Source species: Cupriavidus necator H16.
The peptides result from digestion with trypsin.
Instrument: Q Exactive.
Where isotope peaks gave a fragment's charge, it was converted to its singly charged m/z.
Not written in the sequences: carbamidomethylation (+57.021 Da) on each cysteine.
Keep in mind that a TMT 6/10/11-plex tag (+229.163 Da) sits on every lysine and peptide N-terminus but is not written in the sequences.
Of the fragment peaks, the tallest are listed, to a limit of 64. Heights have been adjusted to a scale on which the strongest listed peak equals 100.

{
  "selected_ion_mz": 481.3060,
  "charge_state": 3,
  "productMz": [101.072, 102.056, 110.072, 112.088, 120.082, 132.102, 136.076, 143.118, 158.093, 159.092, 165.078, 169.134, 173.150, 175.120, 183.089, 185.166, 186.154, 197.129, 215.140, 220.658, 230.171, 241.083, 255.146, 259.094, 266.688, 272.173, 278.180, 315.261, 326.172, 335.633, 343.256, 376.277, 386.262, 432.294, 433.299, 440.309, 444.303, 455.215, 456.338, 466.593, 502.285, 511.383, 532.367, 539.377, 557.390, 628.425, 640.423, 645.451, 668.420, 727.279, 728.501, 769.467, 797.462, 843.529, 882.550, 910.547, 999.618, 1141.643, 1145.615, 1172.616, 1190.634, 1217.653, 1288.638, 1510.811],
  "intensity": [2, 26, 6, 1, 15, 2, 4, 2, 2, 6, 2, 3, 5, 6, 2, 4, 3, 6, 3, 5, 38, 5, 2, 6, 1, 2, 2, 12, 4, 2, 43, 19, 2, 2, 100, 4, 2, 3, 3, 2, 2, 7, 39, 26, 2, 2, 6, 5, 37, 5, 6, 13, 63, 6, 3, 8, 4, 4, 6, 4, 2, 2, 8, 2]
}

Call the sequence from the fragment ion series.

The precursor has m/z 481.3060 and charge 3+, which gives a neutral mass of 1440.896 Da.

y series, read from the C-terminus, beginning at water plus a proton (19.018):
y1 376.277: +357.259 = K(+229.16)
y2 433.299: +57.022 = G
y3 532.367: +99.068 = V
y4 645.451: +113.084 = L/I
What remains between the final y ion and the whole peptide (MH+)? 796.45 = an unassigned stretch

The b-ion series, read from the N-terminus, with a start of 1.007 (one proton):
b1 343.256: +342.249 = L/I with the terminal +229.16
b2 440.309: +97.053 = P
b3 539.377: +99.068 = V
b4 668.420: +129.043 = E
b5 797.462: +129.042 = E
b6 910.547: +113.085 = L/I
Interval from the last b ion to the full peptide (MH+ less H2O): 513.35 = a gap that may be K(+229.16) + R (this step gives no order)

Record: peptide LPVEELVGK, matched; mass 1440.896 Da, calculated. Caveat: nothing in these steps tells L from I.

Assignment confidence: confident, 99%
Identified fragments: 433.299: y(2), 797.462: b(5), 343.256: b(1), 532.367: y(3), 230.171: intact tag, 668.420: b(4), 102.056: E immonium, 539.377: b(3), 376.277: y(1), 769.467: a(5), 315.261: a(1), 910.547: b(6), 511.383: a(3), 640.423: a(4), 259.094: EE internal, 197.129: PV internal, 645.451: y(4), 241.083: EE-H2O internal, 440.309: b(2), 326.172: PVE internal, 169.134: PV-CO internal, 455.215: PVEE internal, 882.550: a(6), 628.425: y(4)-NH3, 266.688: y(3)^2